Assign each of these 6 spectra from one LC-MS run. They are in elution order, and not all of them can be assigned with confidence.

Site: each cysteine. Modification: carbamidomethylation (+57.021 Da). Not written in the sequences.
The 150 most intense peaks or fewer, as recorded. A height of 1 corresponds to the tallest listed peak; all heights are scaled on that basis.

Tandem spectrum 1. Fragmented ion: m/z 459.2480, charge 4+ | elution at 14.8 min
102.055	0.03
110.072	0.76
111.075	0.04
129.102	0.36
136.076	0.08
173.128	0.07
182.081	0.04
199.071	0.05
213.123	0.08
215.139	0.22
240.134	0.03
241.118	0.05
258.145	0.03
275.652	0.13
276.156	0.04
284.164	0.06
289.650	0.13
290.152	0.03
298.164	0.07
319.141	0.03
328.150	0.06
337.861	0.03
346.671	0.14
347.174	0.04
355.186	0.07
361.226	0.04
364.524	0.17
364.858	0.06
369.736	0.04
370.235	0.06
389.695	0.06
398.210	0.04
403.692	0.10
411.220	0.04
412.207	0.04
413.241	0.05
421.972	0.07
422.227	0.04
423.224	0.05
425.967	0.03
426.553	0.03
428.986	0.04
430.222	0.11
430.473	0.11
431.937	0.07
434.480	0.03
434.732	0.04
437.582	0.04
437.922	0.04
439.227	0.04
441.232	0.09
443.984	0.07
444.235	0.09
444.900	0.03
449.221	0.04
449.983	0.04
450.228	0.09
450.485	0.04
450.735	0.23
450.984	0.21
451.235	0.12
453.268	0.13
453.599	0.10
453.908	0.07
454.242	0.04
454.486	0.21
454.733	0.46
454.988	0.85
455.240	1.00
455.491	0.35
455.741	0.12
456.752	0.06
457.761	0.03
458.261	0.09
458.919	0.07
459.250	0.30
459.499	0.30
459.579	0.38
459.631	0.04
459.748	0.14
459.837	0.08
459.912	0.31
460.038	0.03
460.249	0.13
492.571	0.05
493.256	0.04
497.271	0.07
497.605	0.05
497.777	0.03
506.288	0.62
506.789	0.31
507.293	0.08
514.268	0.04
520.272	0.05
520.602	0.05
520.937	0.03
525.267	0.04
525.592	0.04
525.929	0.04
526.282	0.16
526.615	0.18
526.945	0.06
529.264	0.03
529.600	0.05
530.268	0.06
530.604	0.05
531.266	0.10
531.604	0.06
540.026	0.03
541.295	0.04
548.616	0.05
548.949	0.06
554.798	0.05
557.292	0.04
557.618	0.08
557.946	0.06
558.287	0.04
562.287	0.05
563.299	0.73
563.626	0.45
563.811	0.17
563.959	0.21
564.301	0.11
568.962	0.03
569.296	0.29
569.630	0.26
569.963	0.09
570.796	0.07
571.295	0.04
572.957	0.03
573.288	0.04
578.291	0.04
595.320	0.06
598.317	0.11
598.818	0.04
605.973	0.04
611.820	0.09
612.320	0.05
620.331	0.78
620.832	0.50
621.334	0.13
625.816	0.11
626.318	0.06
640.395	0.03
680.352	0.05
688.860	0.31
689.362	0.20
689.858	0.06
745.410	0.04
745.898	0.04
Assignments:
215.139	y2
506.288	y9++
337.861	y9+++
620.331	y11++
688.860	y12++
745.410	y13++
497.271	y13+++
526.282	y14+++
569.296	y15+++
258.145	b2
595.320	b5
298.164	b5++
355.186	b6++
412.207	b7++
413.241	y7-H2O++
554.798	y10-NH3++
611.820	y11-NH3++
680.352	y12-NH3++
240.134	b2-H2O
241.118	b2-NH3
328.150	b3-NH3
441.232	b4-NH3
578.291	b5-NH3
289.650	b5-NH3++
346.671	b6-NH3++
403.692	b7-NH3++
454.988	p-NH3++++
459.250	p++++
102.055	immonium E
110.072	immonium H
111.075	immonium H M+1
290.152	b5-NH3++ M+1
347.174	b6-NH3++ M+1
455.240	p-NH3++++ M+1
455.491	p-NH3++++ M+2
455.741	p-NH3++++ M+3
459.499	p++++ M+1
459.748	p++++ M+2
497.605	y13+++ M+1
506.789	y9++ M+1
507.293	y9++ M+2
526.615	y14+++ M+1
526.945	y14+++ M+2
569.630	y15+++ M+1
569.963	y15+++ M+2
612.320	y11-NH3++ M+1
620.832	y11++ M+1
621.334	y11++ M+2
689.362	y12++ M+1
689.858	y12++ M+2
Peptide call: KESLHNNPANRRTTPV - almost certain, 99%
Backbone bonds with an ion: 8 of 15 | From protein: Voltage-dependent calcium channel gamma-3 subunit (CACNG3, O60359) | Precursor neutral mass: 1832.963 Da

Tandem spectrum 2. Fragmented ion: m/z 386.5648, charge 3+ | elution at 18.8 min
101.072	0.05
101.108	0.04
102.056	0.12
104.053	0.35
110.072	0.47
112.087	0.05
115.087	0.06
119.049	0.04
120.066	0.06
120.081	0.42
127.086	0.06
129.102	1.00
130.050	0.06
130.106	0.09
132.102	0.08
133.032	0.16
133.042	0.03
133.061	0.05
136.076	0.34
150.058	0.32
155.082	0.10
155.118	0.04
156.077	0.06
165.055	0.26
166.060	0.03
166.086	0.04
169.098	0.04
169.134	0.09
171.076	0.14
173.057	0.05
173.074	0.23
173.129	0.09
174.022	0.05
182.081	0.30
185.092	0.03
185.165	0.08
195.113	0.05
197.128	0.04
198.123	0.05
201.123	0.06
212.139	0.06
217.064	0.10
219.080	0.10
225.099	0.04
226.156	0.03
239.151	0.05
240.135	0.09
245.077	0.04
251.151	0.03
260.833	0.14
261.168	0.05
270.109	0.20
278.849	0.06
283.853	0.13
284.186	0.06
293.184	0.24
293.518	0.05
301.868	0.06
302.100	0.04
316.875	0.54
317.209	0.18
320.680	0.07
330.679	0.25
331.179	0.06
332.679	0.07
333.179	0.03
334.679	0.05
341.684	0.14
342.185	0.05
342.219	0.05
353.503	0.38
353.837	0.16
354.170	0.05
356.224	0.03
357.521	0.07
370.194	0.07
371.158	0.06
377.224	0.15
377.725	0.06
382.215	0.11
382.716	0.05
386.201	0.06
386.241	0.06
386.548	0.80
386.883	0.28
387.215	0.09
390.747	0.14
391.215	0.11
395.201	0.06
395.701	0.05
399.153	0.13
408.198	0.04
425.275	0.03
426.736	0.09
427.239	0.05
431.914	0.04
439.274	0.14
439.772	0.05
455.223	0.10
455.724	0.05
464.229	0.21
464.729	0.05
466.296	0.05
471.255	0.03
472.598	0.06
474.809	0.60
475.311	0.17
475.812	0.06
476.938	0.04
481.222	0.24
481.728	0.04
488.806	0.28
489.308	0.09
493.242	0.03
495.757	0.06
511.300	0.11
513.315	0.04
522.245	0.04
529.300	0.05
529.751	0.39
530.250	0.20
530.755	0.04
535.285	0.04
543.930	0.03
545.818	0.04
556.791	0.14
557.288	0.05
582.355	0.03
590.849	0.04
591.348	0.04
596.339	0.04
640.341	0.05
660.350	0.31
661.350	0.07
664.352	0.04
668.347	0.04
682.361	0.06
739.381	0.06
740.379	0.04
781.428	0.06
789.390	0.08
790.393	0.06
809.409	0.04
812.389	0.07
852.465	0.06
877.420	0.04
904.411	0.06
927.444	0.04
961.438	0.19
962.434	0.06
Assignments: none
Peptide call: unassigned
Precursor neutral mass: 1156.673 Da

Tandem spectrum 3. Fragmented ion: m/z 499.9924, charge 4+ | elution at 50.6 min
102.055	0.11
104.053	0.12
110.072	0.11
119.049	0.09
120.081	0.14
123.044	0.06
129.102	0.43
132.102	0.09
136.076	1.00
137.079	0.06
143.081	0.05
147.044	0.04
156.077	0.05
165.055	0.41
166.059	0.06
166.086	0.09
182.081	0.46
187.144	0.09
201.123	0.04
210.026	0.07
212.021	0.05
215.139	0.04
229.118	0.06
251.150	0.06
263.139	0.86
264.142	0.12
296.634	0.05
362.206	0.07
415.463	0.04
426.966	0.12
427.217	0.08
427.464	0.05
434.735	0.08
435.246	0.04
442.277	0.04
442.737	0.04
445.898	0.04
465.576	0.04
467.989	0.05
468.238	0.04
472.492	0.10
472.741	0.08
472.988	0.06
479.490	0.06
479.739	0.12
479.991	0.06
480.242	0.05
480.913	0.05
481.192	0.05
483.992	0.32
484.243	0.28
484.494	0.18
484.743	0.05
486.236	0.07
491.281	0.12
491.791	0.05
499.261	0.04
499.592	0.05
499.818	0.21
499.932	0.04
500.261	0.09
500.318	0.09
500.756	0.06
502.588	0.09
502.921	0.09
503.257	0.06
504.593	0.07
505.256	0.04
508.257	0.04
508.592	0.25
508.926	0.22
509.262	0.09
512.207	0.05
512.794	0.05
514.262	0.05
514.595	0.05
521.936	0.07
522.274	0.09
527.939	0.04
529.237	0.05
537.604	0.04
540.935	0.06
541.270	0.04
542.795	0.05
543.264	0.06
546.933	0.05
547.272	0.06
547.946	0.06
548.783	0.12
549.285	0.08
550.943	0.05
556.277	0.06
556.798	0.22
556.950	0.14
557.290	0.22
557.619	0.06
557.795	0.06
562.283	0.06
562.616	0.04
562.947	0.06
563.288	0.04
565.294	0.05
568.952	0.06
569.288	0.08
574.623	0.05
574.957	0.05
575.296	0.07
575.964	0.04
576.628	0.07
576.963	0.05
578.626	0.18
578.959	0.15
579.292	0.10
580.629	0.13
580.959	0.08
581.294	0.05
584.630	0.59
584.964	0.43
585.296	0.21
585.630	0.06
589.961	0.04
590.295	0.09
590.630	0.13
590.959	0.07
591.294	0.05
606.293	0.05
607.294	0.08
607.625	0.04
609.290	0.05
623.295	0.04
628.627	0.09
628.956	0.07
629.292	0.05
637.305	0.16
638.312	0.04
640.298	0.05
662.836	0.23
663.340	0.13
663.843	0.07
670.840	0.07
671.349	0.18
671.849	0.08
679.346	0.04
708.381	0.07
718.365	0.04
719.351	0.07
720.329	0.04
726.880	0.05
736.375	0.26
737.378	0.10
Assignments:
182.081	y1
547.272	y13+++
628.627	y15+++
229.118	b2
514.262	b4
434.735	b7++
491.281	b8++
556.798	b9++
662.836	b11++
726.880	b12++
527.939	b13+++
556.950	b14+++
481.192	y4-CH4SO
609.290	y5-CH4SO
718.365	b12-NH3++
201.123	a2
483.992	p-CH4SO++++
102.055	immonium E
104.053	immonium M
136.076	immonium Y
137.079	immonium Y M+1
484.243	p-CH4SO++++ M+1
484.494	p-CH4SO++++ M+2
484.743	p-CH4SO++++ M+3
628.956	y15+++ M+1
629.292	y15+++ M+2
663.340	b11++ M+1
663.843	b11++ M+2
Peptide call: LDERTPRLMPDKESM[+15.9949]Y - almost certain, 98%
Backbone bonds with an ion: 12 of 15 | From protein: Ganglioside-induced differentiation-associated protein 1 (GDAP1, Q8TB36) | Precursor neutral mass: 1995.940 Da

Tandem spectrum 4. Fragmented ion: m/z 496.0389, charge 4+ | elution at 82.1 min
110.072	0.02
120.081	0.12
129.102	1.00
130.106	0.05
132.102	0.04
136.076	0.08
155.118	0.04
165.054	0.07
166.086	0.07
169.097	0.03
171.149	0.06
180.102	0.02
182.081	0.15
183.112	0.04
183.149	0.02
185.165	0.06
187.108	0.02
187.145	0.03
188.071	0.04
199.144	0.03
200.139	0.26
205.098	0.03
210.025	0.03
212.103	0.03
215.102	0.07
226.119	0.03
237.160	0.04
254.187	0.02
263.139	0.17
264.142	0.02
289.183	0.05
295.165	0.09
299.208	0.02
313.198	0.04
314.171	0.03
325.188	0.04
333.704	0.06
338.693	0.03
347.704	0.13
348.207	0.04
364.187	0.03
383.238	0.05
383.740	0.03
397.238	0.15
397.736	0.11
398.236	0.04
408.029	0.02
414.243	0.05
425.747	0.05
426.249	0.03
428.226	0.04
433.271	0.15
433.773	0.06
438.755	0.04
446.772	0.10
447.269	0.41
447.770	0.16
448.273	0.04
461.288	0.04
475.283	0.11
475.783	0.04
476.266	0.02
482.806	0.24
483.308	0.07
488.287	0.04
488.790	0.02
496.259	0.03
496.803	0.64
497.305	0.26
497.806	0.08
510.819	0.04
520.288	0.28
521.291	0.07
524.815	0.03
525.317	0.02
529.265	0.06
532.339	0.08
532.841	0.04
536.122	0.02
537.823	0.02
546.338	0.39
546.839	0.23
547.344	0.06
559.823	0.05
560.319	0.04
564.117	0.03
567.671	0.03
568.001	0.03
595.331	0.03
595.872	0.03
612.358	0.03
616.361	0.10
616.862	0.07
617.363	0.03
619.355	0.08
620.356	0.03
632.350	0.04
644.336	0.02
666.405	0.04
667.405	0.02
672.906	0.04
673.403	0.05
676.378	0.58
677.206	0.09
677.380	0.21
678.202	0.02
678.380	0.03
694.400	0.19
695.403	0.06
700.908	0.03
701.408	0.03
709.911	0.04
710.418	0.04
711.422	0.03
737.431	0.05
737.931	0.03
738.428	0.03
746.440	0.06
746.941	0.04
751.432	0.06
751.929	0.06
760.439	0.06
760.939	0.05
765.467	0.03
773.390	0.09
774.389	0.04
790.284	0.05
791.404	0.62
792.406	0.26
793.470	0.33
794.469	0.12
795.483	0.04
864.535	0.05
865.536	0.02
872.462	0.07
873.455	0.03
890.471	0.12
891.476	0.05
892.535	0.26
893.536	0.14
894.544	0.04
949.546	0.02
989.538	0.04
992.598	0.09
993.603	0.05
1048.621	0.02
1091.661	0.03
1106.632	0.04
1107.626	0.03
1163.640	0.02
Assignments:
166.086	y1
263.139	y2
364.187	y3
520.288	y4
619.355	y5
676.378	y6
338.693	y6++
791.404	y7
890.471	y8
989.538	y9
200.139	b2
447.269	b8++
992.598	b9
1091.661	b10
546.338	b10++
595.872	b11++
773.390	y7-H2O
872.462	y8-H2O
183.112	b2-NH3
438.755	b8-NH3++
488.287	b9-NH3++
537.823	b10-NH3++
313.198	GVR internal
314.171	VVD internal
325.188	PNI internal
414.243	GVRT internal
428.226	DGVR internal
595.331	PNIRN internal
694.400	PNIRNV internal
120.081	immonium F
264.142	y2 M+1
447.770	b8++ M+1
448.273	b8++ M+2
488.790	b9-NH3++ M+1
521.291	y4 M+1
546.839	b10++ M+1
547.344	b10++ M+2
620.356	y5 M+1
677.380	y6 M+1
678.380	y6 M+2
695.403	PNIRNV internal M+1
774.389	y7-H2O M+1
792.406	y7 M+1
891.476	y8 M+1
993.603	b9 M+1
Peptide call: AKPNIRNVVVVDGVRTPF - almost certain, 99%
Backbone bonds with an ion: 11 of 17 | From protein: Trifunctional enzyme subunit beta, mitochondrial (HADHB, P55084) | Precursor neutral mass: 1980.126 Da

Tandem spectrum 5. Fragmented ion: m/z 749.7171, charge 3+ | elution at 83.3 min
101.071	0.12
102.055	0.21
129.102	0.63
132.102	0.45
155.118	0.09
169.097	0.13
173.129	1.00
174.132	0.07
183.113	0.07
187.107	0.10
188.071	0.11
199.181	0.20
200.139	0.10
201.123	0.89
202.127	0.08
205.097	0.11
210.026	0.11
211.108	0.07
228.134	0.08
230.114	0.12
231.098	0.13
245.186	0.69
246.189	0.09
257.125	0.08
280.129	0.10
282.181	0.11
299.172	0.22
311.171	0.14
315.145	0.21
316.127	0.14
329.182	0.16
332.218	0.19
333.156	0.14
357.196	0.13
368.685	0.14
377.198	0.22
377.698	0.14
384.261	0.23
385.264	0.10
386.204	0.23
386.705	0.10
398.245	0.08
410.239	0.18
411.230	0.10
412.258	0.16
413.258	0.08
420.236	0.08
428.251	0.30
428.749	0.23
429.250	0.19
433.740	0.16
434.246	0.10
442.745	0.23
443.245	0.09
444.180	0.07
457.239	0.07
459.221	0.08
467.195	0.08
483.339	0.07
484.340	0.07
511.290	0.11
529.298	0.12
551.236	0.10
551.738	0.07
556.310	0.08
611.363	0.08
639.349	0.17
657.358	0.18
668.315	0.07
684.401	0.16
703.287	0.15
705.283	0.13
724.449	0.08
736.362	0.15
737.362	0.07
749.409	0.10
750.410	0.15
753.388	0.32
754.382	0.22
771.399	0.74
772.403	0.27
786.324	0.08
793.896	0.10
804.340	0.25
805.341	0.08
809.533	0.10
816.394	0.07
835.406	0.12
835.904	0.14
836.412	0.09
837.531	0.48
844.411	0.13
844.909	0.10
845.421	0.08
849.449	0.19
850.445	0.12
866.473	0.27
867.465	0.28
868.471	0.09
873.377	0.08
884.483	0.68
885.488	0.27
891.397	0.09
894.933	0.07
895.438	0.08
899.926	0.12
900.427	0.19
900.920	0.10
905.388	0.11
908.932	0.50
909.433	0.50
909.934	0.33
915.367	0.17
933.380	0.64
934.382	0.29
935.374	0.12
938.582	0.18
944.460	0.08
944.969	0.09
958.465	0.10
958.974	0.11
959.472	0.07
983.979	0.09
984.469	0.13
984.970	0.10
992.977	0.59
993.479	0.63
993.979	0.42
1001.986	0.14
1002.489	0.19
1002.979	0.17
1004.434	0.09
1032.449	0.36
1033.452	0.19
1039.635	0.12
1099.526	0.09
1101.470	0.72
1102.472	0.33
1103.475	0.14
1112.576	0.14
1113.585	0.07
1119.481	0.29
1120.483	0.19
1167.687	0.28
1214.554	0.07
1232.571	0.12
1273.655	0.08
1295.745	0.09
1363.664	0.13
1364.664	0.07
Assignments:
132.102	y1
245.186	y2
332.218	y3
1363.664	y12
329.182	b3
428.251	b4
529.298	b5
657.358	b6
771.399	b7
386.204	b7++
884.483	b8
442.745	b8++
1112.576	b10
844.411	b15++
908.932	b16++
958.465	b17++
1001.986	b18++
311.171	b3-H2O
410.239	b4-H2O
511.290	b5-H2O
639.349	b6-H2O
753.388	b7-H2O
377.198	b7-H2O++
866.473	b8-H2O
867.465	b8-NH3
433.740	b8-H2O++
835.406	b15-H2O++
899.926	b16-H2O++
900.427	b16-NH3++
992.977	b18-H2O++
102.055	a1
169.097	VS-H2O internal
173.129	VT-CO internal
183.113	VT-H2O internal
187.107	VS internal
200.139	AK internal
201.123	VT internal
228.134	NL internal
230.114	TQ internal
231.098	TE internal
357.196	PMK internal
457.239	TQNL internal
703.287	PMKEGC internal
101.071	immonium Q
174.132	VT-CO internal M+1
202.127	VT internal M+1
246.189	y2 M+1
377.698	b7-H2O++ M+1
386.705	b7++ M+1
429.250	b4 M+1
443.245	b8++ M+1
772.403	b7 M+1
835.904	b15-H2O++ M+1
836.412	b15-H2O++ M+2
844.909	b15++ M+1
868.471	b8-NH3 M+1
885.488	b8 M+1
909.433	b16++ M+1
909.934	b16++ M+2
958.974	b17++ M+1
959.472	b17++ M+2
993.479	b18-H2O++ M+1
993.979	b18-H2O++ M+2
1002.489	b18++ M+1
1113.585	b10 M+1
1364.664	y12 M+1
Peptide call: EAKVTQNLPMKEGCTEVSLL - almost certain, 99%
Backbone bonds with an ion: 12 of 19 | From protein: Heterogeneous nuclear ribonucleoprotein U-like protein 2 (HNRNPUL2, Q1KMD3) | Precursor neutral mass: 2246.129 Da
Apparently also in the isolation window: LINNRLITTQQW [z=2] - y1 205.097, y2 333.156, b5 611.363, b6 724.449, b7 837.531, b8 938.582, b10 1167.687, b11 1295.745

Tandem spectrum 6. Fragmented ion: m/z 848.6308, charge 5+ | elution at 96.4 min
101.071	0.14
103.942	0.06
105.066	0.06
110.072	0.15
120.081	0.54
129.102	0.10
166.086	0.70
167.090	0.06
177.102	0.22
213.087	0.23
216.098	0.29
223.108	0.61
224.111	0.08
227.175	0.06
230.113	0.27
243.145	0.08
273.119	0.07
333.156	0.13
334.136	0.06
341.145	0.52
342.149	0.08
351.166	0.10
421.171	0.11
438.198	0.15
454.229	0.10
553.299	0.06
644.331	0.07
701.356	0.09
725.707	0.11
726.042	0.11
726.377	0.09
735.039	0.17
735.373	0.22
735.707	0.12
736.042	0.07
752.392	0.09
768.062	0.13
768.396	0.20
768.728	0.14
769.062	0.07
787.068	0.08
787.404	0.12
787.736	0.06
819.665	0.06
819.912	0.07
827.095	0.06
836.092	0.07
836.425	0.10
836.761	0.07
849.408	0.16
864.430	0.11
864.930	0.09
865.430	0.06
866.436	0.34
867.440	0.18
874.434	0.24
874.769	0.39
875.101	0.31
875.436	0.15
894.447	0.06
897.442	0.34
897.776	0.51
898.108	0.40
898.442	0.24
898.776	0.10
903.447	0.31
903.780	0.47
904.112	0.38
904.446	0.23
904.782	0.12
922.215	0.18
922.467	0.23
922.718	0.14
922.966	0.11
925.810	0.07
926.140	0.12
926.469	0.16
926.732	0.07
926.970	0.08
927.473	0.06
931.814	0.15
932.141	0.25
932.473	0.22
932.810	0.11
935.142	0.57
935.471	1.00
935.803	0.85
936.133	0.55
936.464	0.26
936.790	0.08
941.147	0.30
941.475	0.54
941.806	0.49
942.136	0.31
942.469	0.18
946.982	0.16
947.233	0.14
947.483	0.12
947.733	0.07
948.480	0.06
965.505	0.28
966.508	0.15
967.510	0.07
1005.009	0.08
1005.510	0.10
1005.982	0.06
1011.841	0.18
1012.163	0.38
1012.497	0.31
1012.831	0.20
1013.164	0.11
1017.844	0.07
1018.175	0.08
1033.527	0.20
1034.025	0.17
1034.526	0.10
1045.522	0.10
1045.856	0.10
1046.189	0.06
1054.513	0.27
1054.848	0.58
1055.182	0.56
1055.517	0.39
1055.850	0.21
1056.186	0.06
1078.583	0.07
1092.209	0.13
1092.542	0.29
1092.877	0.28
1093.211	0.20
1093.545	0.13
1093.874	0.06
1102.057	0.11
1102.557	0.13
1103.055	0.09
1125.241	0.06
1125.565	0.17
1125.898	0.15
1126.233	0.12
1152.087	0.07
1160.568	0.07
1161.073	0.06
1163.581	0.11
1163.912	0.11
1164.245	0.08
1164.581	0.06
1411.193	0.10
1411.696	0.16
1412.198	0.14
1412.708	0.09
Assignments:
166.086	y1
223.108	y2
351.166	y3
438.198	y4
752.392	y7
866.436	y8
965.505	y9
1078.583	y10
864.430	b16++
1005.009	b19++
1033.527	b20++
1102.057	b21++
735.039	b21+++
768.062	b22+++
787.068	b23+++
836.092	b24+++
874.434	b25+++
903.447	b26+++
1411.193	b27++
941.147	b27+++
1011.841	b29+++
1054.513	b30+++
1092.209	b31+++
1125.241	b32+++
333.156	y3-H2O
334.136	y3-NH3
421.171	y4-NH3
701.356	y13-NH3++
213.087	PD internal
216.098	SQ internal
243.145	NK internal
273.119	SQG internal
341.145	PDQ internal
454.229	LPDQ internal
553.299	PDQLV internal
101.071	immonium Q
110.072	immonium H
120.081	immonium F
167.090	y1 M+1
224.111	y2 M+1
342.149	PDQ internal M+1
735.373	b21+++ M+1
735.707	b21+++ M+2
736.042	b21+++ M+3
768.396	b22+++ M+1
768.728	b22+++ M+2
769.062	b22+++ M+3
787.404	b23+++ M+1
787.736	b23+++ M+2
836.425	b24+++ M+1
836.761	b24+++ M+2
864.930	b16++ M+1
865.430	b16++ M+2
867.440	y8 M+1
874.769	b25+++ M+1
875.101	b25+++ M+2
875.436	b25+++ M+3
903.780	b26+++ M+1
904.112	b26+++ M+2
904.446	b26+++ M+3
941.475	b27+++ M+1
941.806	b27+++ M+2
942.136	b27+++ M+3
966.508	y9 M+1
967.510	y9 M+2
1005.510	b19++ M+1
1034.025	b20++ M+1
1034.526	b20++ M+2
1054.848	b30+++ M+1
1055.182	b30+++ M+2
1055.517	b30+++ M+3
1092.542	b31+++ M+1
1092.877	b31+++ M+2
1093.211	b31+++ M+3
1102.557	b21++ M+1
1103.055	b21++ M+2
1411.696	b27++ M+1
1412.198	b27++ M+2
1412.708	b27++ M+3
Peptide call: [+42.0106]-AATDIARQVGEGCRTVPLAGHVGFDSLPDQLVNKSVSQGF - almost certain, 99%
Backbone bonds with an ion: 19 of 39 | From protein: Septin-6 (SEPTIN6, Q14141) | Precursor neutral mass: 4238.118 Da

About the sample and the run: Species sampled: Homo sapiens. Digested with chymotrypsin. Acquisition: HCD on Q Exactive Plus.